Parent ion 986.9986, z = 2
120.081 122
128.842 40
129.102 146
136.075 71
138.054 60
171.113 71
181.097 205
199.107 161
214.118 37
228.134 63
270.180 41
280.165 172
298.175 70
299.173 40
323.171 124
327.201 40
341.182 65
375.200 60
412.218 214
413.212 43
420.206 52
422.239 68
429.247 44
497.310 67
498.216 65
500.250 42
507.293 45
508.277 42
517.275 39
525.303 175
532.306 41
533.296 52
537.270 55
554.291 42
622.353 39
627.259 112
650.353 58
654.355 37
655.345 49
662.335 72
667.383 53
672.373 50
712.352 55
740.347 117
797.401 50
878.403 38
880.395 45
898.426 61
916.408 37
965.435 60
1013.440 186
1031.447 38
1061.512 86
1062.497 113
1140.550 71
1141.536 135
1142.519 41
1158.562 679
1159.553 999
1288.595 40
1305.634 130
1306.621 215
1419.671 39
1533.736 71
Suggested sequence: AAPTVNLFPPSSEELGTN(deam)K, probability 0.95
Elemental formula: C87H137N21O31
Theoretical neutral mass: 1971.9789 Da
Precursor error: +1.9 ppm
Share of listed intensity explained: 55%
Backbone bonds with an ion: 11 of 18
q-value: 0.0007
Precursor neutral mass: 1971.983 Da
Annotation: 120.081 = immonium F; 129.102 = y1-H2O; 280.165 = internal PTV-H2O; 298.175 = internal PTV; 323.171 = b4-H2O; 327.201 = internal VNL; 341.182 = b4; 375.200 = internal NLF; 412.218 = internal PTVN; 420.206 = y4; 422.239 = b5-H2O; 498.216 = internal PPSSE; 525.303 = internal PTVNL; 533.296 = y5; 537.270 = b6-NH3; 554.291 = b6; 627.259 = internal PPSSEE; 650.353 = b7-NH3; 662.335 = y6; 667.383 = b7; 672.373 = internal PTVNLF; 878.403 = y8; 965.435 = y9; 1062.497 = y10; 1141.536 = y11-H2O; 1142.519 = y11-NH3; 1159.553 = y11; 1288.595 = y12-H2O; 1306.621 = y12; 1533.736 = y14

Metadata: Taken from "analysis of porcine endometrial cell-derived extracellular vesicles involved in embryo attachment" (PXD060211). Biological source: Sus scrofa domesticus. Digestion enzyme: trypsin. For these measurements the instrument was Q Exactive.